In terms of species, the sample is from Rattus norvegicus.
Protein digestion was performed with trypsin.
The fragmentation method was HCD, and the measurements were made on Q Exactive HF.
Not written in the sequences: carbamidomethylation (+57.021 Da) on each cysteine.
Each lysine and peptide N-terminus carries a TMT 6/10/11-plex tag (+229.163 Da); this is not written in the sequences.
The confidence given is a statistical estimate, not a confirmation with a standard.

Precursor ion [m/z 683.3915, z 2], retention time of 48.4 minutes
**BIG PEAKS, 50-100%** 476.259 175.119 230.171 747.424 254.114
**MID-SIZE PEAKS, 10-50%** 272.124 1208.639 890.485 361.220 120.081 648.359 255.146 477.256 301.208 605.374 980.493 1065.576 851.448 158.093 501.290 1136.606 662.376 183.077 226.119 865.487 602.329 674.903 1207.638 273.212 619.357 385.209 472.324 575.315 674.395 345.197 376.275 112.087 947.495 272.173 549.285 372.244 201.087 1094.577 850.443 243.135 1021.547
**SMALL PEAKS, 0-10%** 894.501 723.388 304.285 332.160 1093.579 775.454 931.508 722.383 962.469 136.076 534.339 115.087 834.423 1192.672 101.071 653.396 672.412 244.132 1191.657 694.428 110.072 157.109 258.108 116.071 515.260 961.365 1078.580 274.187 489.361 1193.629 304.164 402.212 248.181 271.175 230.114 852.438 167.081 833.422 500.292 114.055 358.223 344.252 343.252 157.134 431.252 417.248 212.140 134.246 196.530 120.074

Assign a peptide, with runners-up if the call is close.
1. AAEFVPSFLR, 99%

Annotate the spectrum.
112.087 Imm-R-NH3 | 120.081 Imm-F | 157.109 y1-H2O | 158.093 y1-NH3 | 175.119 y1 | 230.171 cleaved tag | 271.175 y2-NH3 | 273.212 a1 | 301.208 b1 | 332.160 internal-PSF | 344.252 a2 | 372.244 b2 | 501.290 b3 | 602.329 y5-NH3 | 619.357 y5 | 648.359 b4 | 674.395 parent-H2O²⁺ | 674.903 parent-H2O²⁺ iso1 | 747.424 b5 | 865.487 y7 | 931.508 b7 | 1065.576 y9 | 1078.580 b8 | 1191.657 b9

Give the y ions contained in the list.
y1, y5, y7 and y9.

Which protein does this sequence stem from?
G1 to S phase transition 1 (Gspt1, M0RC00), residues 80 to 89.

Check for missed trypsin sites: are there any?
No site was missed.

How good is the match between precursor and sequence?
The calculated value is m/z 683.3900, and the resulting error is +2.1 ppm.